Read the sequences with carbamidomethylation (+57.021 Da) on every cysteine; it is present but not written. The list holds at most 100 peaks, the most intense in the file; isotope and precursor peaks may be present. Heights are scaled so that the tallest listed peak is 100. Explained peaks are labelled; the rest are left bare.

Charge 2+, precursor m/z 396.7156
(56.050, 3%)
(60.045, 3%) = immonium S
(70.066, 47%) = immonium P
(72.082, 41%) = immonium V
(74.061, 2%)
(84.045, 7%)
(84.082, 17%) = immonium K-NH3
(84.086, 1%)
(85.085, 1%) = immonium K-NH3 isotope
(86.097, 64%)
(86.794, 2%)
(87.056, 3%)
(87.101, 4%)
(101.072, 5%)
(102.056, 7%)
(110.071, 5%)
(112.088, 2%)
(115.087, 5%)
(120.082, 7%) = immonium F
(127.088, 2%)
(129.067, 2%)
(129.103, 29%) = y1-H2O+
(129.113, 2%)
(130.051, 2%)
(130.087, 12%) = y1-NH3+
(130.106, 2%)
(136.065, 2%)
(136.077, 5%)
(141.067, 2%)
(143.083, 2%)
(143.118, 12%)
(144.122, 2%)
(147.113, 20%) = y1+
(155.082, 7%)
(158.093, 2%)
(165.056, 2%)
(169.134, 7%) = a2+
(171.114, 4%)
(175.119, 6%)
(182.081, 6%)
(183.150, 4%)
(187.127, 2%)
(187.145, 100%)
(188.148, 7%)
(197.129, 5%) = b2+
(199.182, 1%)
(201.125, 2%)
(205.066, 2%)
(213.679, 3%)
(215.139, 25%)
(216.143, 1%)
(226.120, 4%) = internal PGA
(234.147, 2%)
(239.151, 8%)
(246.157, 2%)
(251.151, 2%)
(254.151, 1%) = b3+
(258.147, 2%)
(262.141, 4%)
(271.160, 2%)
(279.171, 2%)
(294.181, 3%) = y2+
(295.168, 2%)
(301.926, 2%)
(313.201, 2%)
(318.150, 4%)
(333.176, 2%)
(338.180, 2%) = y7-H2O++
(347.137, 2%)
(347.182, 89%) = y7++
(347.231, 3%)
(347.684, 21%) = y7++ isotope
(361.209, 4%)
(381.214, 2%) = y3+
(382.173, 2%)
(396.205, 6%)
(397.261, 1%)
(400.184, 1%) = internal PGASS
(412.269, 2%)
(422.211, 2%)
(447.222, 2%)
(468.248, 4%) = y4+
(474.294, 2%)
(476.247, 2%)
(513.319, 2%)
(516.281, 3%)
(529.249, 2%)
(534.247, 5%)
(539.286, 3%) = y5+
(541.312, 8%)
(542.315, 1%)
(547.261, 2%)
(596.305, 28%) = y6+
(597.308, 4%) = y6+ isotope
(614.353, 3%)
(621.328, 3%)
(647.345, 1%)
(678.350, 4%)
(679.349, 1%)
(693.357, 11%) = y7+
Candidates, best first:
1. VPGASSFK (near certain)
Modified residues: none
Backbone bonds with an ion: 7 of 7
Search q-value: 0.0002
Taxon: Homo sapiens
Order taken from the database: none

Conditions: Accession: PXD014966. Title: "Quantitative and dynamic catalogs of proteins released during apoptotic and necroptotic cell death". Species sampled: Homo sapiens. Recorded for this sample: time: 7 h; method: label-free. Proteins were subjected to digestion with trypsin. The technique used to fragment the peptides was HCD.